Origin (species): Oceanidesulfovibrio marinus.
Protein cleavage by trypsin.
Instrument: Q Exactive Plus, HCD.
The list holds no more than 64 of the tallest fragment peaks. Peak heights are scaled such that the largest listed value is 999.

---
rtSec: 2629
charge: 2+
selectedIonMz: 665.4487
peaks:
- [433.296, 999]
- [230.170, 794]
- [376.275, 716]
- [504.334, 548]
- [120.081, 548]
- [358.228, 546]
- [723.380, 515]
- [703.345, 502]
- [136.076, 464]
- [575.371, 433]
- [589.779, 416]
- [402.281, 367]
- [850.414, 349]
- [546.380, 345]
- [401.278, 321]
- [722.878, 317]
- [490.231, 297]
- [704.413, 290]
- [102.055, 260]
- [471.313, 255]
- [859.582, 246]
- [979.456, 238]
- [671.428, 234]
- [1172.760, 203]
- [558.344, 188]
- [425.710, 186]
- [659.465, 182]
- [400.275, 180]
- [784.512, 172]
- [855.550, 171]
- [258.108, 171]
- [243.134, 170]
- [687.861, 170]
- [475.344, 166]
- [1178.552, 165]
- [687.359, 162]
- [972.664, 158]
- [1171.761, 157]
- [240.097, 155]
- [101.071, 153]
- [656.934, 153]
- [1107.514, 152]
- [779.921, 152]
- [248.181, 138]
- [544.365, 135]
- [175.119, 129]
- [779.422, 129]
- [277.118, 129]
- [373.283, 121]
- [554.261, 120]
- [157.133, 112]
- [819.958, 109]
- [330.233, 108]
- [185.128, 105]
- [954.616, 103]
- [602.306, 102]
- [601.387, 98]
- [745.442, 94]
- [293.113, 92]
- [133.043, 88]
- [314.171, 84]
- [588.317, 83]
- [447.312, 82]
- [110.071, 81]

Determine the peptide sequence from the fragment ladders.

The neutral mass of the precursor (m/z 665.4487, 2+) is 1328.883 Da.

Stepping through the y ions from the C-terminus, beginning from water plus a proton (19.018):
y1 376.275: +357.257 = K(+229.16)
y2 475.344: +99.069 = V
y3 546.380: +71.036 = A
y4 659.465: +113.085 = L/I
y6 859.582: +200.117 = a mass that would fit L/I + S, or T + V
y7 972.664: +113.082 = L/I
Gap from the last y ion to MH+: 357.23 = Q with the terminal +229.16

From the N-terminus, the b series, with one proton (1.007) as its origin:
b1 358.228: +357.221 = Q with the terminal +229.16
b2 471.313: +113.085 = L/I
b3 558.344: +87.031 = S
b4 671.428: +113.084 = L/I
b5 784.512: +113.084 = L/I
b6 855.550: +71.038 = A
b7 954.616: +99.066 = V
Delta (MH+ - H2O - last b): 357.26 = K(+229.16)

[TMT6plex]-QISLIAVK[TMT6plex] is the matched peptide, and its calculated mass is 1328.880 Da. Note that the steps do not separate L from I.

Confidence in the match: 99%
Peak assignments:
| m/z | ion |
|---|---|
| 230.170 | whole tag |
| 376.275 | y1 |
| 358.228 | b1 |
| 546.380 | y3 |
| 471.313 | b2 |
| 859.582 | y6 |
| 671.428 | b4 |
| 558.344 | b3 |
| 659.465 | y4 |
| 784.512 | b5 |
| 855.550 | b6 |
| 475.344 | y2 |
| 972.664 | y7 |
| 101.071 | Q immonium |
| 656.934 | precursor-17^2+ |
| 330.233 | y4^2+ |
| 954.616 | b7 |